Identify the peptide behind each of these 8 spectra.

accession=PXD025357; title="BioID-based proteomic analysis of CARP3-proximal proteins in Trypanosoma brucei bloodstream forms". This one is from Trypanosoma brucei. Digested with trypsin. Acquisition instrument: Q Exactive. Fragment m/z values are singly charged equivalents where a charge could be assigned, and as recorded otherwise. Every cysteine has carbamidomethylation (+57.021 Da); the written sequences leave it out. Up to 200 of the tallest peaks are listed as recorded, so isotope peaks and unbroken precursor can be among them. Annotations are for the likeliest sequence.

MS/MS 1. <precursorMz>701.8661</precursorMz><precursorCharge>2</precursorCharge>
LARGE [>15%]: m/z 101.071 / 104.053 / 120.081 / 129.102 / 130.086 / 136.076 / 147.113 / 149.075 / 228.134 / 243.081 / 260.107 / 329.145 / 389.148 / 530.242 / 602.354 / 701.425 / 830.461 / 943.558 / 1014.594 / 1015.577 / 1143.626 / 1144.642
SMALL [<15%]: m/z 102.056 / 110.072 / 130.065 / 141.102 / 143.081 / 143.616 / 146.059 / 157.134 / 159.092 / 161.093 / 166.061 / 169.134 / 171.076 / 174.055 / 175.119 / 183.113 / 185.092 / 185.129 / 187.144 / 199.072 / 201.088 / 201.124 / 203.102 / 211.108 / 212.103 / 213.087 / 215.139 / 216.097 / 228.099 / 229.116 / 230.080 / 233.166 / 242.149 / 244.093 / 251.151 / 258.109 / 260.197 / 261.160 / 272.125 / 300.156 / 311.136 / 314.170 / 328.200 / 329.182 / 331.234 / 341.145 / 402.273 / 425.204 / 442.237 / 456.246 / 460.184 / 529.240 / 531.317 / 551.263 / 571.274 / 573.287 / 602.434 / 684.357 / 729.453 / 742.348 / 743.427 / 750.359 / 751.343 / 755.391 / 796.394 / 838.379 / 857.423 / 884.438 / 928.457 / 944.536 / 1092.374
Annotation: 147.113: y1+ +K, 260.197: y2+ +L, 331.234: y3+ +A, 402.273: y4+ +A, 531.317: y5+ +E, 602.354: y6+ +A, 830.461: y8+ +EV, 943.558: y9+ +L, 1014.594: y10+ +A, 1143.626: y11+ +E, 260.107: b2+ +MQ, 389.148: b3+ +E, 460.184: b4+ +A, 129.102: y1-H2O+, 130.086: y1-NH3+, 243.081: b2-NH3+, 143.081: internal-AA, 157.134: internal-AL-CO, 185.129: internal-AL, 201.088: internal-EA, 201.124: internal-EV-CO, 211.108: internal-EV-H2O, 229.116: internal-EV, 258.109: internal-QE, 272.125: internal-AEA, 300.156: internal-EVA, 311.136: internal-QEA-H2O, 314.170: internal-EAL, 329.145: internal-QEA, 101.071: imm. Q, 102.056: imm. E, 104.053: imm. M
Interpretation: MQEALEVAEAALK
Est. probability: 99%
Other candidates: none
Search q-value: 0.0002
From protein: Uncharacterized protein (Tb09.160.5530, Q38EJ5)

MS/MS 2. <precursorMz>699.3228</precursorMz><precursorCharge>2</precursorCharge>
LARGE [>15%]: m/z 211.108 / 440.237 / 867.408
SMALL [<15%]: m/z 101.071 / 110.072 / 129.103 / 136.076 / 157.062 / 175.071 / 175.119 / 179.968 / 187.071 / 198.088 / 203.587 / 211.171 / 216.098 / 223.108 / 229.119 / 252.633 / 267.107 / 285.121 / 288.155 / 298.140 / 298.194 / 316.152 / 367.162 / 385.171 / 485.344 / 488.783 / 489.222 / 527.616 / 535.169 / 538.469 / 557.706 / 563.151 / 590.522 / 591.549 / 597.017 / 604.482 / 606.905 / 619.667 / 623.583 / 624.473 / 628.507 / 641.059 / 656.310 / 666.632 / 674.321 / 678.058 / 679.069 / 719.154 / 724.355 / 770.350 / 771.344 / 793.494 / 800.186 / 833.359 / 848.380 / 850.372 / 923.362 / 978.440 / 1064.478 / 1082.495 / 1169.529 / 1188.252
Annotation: 175.119: y1+ +R, 440.237: y4+ +GAH, 656.310: y6+ +TD, 770.350: y7+ +N, 867.408: y8+ +P, 1082.495: y10+ +SQ, 1169.529: y11+ +S, 229.119: b2+ +(ac)-SV, 316.152: b3+ +S, 850.372: y8-NH3+, 978.440: y9-NH3+, 1064.478: y10-H2O+, 211.108: b2-H2O+, 298.140: b3-H2O+, 385.171: b4-H2O+, 288.155: a3+, 157.062: internal-SS-H2O, 175.071: internal-SS, 198.088: internal-SQ-H2O, 216.098: internal-SQ, 101.071: imm. Q, 110.072: imm. H
Interpretation: (ac)-SVSSQPNTDGAHR
Est. probability: 99%
Other candidates: none
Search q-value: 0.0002
From protein: non-specific serine/threonine protein kinase (Tb09.211.4890, Q38D21)

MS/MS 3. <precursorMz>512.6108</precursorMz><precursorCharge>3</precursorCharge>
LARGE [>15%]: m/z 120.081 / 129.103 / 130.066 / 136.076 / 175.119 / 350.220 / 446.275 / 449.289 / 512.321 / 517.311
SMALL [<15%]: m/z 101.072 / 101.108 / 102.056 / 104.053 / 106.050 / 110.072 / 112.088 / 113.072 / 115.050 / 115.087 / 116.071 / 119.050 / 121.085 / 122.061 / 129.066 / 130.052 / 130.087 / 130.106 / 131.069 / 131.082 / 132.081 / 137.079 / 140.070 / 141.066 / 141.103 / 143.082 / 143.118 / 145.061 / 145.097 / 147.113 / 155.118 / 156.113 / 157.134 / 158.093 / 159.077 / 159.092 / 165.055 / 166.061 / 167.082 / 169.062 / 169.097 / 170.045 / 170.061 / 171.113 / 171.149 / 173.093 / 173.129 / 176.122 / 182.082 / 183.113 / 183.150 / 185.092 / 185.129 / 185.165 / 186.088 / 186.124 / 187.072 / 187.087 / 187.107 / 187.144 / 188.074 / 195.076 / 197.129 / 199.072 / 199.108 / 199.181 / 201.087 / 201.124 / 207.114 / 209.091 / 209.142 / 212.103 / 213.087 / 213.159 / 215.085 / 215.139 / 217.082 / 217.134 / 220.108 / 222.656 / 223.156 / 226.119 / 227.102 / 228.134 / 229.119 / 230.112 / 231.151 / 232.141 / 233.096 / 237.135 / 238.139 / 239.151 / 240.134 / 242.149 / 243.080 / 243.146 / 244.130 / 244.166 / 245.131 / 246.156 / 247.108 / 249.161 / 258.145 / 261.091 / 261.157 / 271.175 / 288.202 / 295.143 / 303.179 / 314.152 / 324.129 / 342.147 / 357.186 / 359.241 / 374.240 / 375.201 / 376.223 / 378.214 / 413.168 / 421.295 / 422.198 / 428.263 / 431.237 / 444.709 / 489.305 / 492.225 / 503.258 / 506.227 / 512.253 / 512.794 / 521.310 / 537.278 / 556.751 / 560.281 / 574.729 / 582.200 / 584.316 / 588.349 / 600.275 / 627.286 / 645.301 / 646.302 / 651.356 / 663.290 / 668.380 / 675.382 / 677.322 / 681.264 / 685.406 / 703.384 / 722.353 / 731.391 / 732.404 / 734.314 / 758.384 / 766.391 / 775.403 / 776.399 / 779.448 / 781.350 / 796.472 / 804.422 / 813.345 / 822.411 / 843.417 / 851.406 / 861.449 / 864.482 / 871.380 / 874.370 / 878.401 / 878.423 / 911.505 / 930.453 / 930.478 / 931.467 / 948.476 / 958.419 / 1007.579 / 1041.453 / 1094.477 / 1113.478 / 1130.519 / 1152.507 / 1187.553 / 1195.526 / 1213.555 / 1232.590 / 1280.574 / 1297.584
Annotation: 175.119: y1+ +R, 288.202: y2+ +L, 359.241: y3+ +A, 446.275: y4+ +S, 517.311: y5+ +A, 588.349: y6+ +A, 804.422: y8+ +ES, 237.135: b2+ +VH, 350.220: b3+ +I, 449.289: b4+ +V, 675.382: b6+ +PE, 732.404: b7+ +G, 861.449: b8+ +E, 948.476: b9+ +S, 158.093: y1-NH3+, 271.175: y2-NH3+, 428.263: y4-H2O+, 930.478: b9-H2O+, 209.142: a2+, 421.295: a4+, 212.103: internal-SAA-H2O, 230.112: internal-SAA, 413.168: internal-PEGE, 102.056: imm. E, 110.072: imm. H, 112.088: imm. R-NH3, 176.122: y1+ iso1, 238.139: b2+ iso1
Interpretation: VHIVPEGESAASALR
Est. probability: 99%
Other candidates: none
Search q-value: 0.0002
From protein: Abnormal spindle-like microcephaly-associated protein ASH domain-containing protein (Tb06.3D8.330, Q583U1)

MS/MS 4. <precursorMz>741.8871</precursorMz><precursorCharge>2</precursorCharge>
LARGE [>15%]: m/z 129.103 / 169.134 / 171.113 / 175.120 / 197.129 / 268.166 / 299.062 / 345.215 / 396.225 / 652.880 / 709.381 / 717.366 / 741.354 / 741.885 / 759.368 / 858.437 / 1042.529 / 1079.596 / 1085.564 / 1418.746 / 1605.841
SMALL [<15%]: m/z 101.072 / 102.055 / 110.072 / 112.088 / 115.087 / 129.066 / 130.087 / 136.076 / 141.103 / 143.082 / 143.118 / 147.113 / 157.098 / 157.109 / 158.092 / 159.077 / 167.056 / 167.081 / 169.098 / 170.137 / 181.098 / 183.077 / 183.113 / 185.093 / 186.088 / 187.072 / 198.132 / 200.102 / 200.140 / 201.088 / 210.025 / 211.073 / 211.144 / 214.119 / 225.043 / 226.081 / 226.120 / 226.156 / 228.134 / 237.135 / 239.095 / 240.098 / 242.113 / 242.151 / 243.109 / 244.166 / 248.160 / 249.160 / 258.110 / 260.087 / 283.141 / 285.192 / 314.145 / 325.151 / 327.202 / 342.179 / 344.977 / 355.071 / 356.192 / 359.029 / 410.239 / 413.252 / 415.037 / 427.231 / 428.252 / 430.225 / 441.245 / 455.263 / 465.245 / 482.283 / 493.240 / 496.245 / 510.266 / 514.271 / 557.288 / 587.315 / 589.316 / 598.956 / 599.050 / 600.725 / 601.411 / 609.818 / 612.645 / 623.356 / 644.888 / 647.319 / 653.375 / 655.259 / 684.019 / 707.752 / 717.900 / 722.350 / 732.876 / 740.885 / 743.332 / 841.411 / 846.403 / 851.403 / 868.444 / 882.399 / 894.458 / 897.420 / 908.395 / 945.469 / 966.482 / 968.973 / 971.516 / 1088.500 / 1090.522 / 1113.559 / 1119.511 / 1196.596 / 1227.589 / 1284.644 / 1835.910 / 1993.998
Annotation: 175.120: y1+ +R, 589.316: y6+, 717.366: y8+ +GA, 846.403: y9+ +E, 945.469: y10+ +V, 1042.529: y11+ +P, 1113.559: y12+ +A, 557.288: y12++, 1227.589: y13+ +N, 157.098: b2+ +GV, 441.245: b5+ +VNA, 894.458: b10+, 157.109: y1-H2O+, 158.092: y1-NH3+, 129.103: a2+, 413.252: a5+, 732.876: prec-H2O++, 741.885: prec++, 186.088: internal-GGA, 240.098: internal-EGA-H2O, 243.109: internal-QGG, 258.110: internal-EGA, 268.166: internal-APV, 283.141: internal-NAP, 314.145: internal-QGGA, 101.072: imm. Q, 102.055: imm. E, 112.088: imm. R-NH3
Interpretation: GVVNAPVEGATQGGAR
Est. probability: 99%
Other candidates: none
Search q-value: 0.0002
From protein: Peroxin/Ferlin domain-containing protein (Tb08.26E13.190, Q57X24)

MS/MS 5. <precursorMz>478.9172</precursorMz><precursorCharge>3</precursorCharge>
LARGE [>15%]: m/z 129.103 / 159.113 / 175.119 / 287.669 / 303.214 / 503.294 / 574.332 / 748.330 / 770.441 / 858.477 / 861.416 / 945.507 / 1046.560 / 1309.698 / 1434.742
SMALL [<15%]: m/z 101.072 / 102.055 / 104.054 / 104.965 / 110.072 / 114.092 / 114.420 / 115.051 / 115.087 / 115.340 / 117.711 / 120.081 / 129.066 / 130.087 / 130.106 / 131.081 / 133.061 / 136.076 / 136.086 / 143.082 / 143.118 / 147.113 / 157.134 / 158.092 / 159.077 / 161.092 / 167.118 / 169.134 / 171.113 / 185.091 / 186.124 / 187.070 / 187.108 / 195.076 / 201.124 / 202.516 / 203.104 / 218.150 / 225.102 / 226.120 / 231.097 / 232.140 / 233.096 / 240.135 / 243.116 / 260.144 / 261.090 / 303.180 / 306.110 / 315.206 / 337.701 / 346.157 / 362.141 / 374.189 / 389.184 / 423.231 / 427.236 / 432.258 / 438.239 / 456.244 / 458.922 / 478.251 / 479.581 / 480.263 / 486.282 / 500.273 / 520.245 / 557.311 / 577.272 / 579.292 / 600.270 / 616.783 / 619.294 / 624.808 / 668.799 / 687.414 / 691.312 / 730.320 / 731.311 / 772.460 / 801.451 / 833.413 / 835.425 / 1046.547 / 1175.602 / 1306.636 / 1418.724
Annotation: 175.119: y1+ +R, 303.214: y2+ +K, 432.258: y3+ +E, 503.294: y4+ +A, 574.332: y5+ +A, 287.669: y5++, 687.414: y6+ +L, 801.451: y8+ +GG, 858.477: y9+ +G, 945.507: y10+ +S, 1046.560: y11+ +T, 1175.602: y12+ +E, 1306.636: y13+ +M, 260.144: b2+ +KM, 389.184: b3+ +E, 577.272: b5+ +TS, 691.312: b7+ +GG, 346.157: b7++, 748.330: b8+ +G, 861.416: b9+ +L, 158.092: y1-NH3+, 557.311: y5-NH3+, 579.292: y12-H2O++, 243.116: b2-NH3+, 730.320: b8-H2O+, 731.311: b8-NH3+, 1434.742: prec+, 115.051: internal-GG, 115.087: internal-AA-CO, 143.082: internal-AA, 143.118: internal-GL-CO, 171.113: internal-GL, 203.104: internal-ET-CO, 231.097: internal-ET, 233.096: internal-ME-CO, 261.090: internal-ME, 362.141: internal-MET, 102.055: imm. E, 104.054: imm. M
Interpretation: KMETSGGGLAAEKR
Est. probability: 99%
Other candidates: none
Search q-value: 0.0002
From protein: Nuclear segregation protein (Tb10.61.2670, Q388I7)

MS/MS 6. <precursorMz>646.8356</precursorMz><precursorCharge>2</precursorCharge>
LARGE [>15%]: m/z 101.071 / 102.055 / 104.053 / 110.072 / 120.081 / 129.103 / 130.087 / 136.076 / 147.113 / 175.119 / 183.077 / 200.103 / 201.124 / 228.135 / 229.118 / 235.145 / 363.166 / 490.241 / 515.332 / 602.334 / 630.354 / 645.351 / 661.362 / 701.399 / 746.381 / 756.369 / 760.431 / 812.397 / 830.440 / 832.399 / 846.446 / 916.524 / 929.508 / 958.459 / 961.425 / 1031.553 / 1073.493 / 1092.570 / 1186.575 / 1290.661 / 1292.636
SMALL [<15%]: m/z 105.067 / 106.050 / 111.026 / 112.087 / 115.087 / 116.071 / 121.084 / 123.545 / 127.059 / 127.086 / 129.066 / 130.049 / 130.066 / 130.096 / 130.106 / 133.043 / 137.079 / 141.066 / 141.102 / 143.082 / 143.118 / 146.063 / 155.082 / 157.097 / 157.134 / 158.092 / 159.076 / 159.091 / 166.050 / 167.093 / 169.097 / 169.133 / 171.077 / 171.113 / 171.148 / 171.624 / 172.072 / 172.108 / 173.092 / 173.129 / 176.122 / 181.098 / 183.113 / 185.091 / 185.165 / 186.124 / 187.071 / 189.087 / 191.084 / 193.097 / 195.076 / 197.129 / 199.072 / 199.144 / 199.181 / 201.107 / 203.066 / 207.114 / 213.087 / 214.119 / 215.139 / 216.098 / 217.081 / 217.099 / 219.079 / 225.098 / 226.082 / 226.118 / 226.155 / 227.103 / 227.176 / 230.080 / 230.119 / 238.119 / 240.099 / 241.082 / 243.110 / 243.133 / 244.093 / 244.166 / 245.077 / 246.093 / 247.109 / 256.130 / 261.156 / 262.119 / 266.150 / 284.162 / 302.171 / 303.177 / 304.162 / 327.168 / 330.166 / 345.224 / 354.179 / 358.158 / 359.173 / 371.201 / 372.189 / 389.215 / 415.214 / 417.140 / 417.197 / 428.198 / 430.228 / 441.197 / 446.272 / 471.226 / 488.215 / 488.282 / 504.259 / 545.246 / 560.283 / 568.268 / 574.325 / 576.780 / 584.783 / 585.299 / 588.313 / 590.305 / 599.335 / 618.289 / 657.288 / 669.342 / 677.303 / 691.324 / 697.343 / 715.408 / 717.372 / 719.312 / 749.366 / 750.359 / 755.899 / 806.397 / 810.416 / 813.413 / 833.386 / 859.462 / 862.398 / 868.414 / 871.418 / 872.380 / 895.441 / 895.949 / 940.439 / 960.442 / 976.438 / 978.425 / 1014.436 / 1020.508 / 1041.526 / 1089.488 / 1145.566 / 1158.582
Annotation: 175.119: y1+ +R, 303.177: y2+ +Q, 515.332: y4+ +LV, 630.354: y5+ +D, 701.399: y6+ +A, 830.440: y7+ +E, 929.508: y8+ +V, 1092.570: y9+ +Y, 200.103: b2+ +AQ, 363.166: b3+ +Y, 158.092: y1-NH3+, 813.413: y7-NH3+, 183.077: b2-NH3+, 172.108: a2+, 101.071: imm. Q, 102.055: imm. E, 112.087: imm. R-NH3, 136.076: imm. Y, 137.079: imm. Y iso1, 176.122: y1+ iso1, 201.107: b2+ iso1
Interpretation: AQYVEADLVQR picked at isotope +1
Est. probability: 90%
Other candidates: none
Probably co-isolated: FNDGVVSQASLR, charge 2, m/z 646.83; its peaks: 262.119: b2+, 446.272: y4+, 661.362: y6+, 760.431: y7+, 916.524: y9+, 1031.553: y10+

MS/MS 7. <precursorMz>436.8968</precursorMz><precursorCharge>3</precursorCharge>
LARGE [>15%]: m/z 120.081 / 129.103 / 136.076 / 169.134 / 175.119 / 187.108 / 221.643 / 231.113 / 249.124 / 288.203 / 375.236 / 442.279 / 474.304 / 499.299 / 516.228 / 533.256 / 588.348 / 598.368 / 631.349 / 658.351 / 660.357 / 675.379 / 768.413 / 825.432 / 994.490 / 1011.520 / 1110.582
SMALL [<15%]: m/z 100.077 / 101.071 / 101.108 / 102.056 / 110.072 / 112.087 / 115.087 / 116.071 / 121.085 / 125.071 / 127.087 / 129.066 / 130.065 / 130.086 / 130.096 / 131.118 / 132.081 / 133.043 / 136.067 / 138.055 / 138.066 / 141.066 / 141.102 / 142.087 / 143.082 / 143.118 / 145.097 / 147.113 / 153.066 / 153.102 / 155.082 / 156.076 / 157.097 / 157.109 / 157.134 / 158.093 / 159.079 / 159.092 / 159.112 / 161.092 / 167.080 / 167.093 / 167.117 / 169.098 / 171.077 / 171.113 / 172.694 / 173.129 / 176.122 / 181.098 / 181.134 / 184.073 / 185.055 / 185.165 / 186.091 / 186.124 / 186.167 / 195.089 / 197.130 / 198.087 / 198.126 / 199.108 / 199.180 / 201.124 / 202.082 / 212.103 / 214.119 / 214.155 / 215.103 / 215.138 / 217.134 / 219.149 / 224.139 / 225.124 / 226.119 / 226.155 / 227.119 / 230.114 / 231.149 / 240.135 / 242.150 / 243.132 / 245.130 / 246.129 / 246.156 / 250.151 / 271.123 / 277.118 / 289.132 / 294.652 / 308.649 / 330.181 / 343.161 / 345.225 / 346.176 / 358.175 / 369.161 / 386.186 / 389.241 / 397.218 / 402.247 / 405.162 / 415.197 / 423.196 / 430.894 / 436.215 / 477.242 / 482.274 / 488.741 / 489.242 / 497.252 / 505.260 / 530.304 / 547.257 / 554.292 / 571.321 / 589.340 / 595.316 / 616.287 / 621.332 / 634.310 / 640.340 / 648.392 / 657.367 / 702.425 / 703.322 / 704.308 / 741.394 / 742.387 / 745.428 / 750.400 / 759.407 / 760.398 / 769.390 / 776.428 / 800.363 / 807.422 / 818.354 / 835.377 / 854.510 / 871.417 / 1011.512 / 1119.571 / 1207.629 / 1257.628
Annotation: 175.119: y1+ +R, 288.203: y2+ +I, 375.236: y3+ +S, 474.304: y4+ +V, 588.348: y5+ +N, 675.379: y6+ +S, 776.428: y7+ +T, 289.132: b2+ +KC, 386.186: b3+ +P, 533.256: b4+ +F, 835.377: b7+ +TSN, 157.109: y1-H2O+, 158.093: y1-NH3+, 571.321: y5-NH3+, 657.367: y6-H2O+, 658.351: y6-NH3+, 759.407: y7-NH3+, 271.123: b2-H2O+, 136.067: b2-H2O++, 369.161: b3-NH3+, 516.228: b4-NH3+, 616.287: b5-H2O+, 308.649: b5-H2O++, 703.322: b6-H2O+, 704.308: b6-NH3+, 818.354: b7-NH3+, 101.108: a1+, 505.260: a4+, 430.894: prec-H2O+++, 346.176: internal-PFT, 405.162: internal-CPF, 112.087: imm. R-NH3, 120.081: imm. F, 133.043: imm. C(cam), 121.085: imm. F iso1, 176.122: y1+ iso1
Interpretation: KCPFTSNVSIR
Est. probability: 99%
Other candidates: none
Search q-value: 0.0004

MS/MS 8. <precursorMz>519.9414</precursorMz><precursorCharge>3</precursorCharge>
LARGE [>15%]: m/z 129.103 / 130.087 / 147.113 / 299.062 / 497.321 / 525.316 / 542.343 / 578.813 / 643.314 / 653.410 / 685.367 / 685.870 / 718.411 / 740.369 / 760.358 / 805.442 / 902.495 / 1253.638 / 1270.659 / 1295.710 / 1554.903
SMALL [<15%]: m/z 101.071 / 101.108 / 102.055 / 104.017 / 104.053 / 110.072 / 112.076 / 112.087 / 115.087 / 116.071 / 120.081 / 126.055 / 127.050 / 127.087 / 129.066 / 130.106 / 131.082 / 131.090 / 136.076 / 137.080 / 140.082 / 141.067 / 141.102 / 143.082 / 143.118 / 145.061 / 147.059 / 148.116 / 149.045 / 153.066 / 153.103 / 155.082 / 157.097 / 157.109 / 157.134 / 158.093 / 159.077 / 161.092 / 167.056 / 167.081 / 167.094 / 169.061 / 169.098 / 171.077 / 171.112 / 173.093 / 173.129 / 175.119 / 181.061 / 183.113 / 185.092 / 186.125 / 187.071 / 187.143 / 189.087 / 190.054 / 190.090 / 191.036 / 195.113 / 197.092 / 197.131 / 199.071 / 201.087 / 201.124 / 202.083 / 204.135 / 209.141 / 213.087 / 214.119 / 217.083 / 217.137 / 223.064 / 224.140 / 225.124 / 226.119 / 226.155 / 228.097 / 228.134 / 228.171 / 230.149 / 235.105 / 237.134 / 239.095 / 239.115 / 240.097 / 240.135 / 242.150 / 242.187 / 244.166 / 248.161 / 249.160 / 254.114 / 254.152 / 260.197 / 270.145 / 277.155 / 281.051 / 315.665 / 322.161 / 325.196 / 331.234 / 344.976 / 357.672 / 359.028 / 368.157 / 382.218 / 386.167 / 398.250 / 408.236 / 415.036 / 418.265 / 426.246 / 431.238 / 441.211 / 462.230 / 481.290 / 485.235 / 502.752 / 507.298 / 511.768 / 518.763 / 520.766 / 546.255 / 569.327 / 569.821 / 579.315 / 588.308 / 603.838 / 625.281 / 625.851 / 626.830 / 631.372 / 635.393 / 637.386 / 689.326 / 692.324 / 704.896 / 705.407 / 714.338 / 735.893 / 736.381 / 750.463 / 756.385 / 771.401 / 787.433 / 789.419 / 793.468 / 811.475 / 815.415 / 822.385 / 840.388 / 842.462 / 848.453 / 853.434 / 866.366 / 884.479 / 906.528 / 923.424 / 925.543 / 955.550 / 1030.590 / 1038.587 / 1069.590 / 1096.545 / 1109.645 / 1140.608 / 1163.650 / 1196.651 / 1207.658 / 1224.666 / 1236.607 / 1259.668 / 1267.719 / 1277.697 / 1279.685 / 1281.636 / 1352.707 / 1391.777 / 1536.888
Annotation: 175.119: y1+ +R, 842.462: y7+, 955.550: y8+ +L, 1069.590: y9+ +N, 578.813: y10++ +S, 1270.659: y11+ +N, 685.367: y12++ +V, 735.893: y13++ +T, 189.087: b2+ +ST, 157.109: y1-H2O+, 158.093: y1-NH3+, 1253.638: y11-NH3+, 626.830: y11-H2O++, 1352.707: y12-NH3+, 171.077: b2-H2O+, 270.145: b3-H2O+, 161.092: a2+, 382.218: internal-RPQ, 481.290: internal-NLRP, 101.071: imm. Q, 112.087: imm. R-NH3, 190.090: b2+ iso1, 579.315: y10++ iso1, 685.870: y12++ iso1
Interpretation: STVNSNLRPQSAQR
Est. probability: 99%
Other candidates: none
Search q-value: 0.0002
From protein: Starmaker (Tb03.30P12.690, Q57ZC1)